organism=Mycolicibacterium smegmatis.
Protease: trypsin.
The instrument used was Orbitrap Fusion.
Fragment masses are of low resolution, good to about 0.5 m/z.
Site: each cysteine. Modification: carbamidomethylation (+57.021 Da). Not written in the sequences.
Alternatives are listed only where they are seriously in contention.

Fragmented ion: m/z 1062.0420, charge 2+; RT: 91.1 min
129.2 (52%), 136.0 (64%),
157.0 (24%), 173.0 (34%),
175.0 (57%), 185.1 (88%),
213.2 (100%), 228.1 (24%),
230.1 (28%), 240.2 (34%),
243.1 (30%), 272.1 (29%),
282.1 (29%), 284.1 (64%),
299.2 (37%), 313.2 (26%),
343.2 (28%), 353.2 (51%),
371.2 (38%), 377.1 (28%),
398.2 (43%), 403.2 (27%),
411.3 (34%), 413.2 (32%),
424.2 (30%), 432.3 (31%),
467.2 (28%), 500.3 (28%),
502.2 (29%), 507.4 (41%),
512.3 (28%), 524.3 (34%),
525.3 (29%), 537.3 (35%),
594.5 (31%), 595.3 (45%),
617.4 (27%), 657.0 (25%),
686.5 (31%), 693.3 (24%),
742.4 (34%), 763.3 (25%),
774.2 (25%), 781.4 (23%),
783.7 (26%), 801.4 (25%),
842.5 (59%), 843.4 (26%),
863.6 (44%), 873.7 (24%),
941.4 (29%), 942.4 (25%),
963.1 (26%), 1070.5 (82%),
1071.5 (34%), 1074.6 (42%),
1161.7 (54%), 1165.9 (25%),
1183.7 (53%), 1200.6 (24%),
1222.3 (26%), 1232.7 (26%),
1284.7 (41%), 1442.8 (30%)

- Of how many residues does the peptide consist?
  The peptide is 21 residues long.

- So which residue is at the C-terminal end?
  Arginine [R].

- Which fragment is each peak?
  175.0 → y1
185.1 → a2
213.2 → b2
228.1 → y2-H2O
284.1 → b3
398.2 → b4
467.2 → a5
537.3 → y5
594.5 → y6
842.5 → y8
843.4 → y8 M+1
863.6 → y17++
941.4 → y9
1070.5 → y10
1071.5 → y10 M+1
1183.7 → y11
1284.7 → y12
1442.8 → y14

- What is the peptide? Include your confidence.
  LVANPGESATIEVTFGGFSAR (confidence 99%)

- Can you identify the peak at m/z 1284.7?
  m/z 1284.7 is due to y12, that is, the last 12 residues (TIEVTFGGFSAR), charge 1+.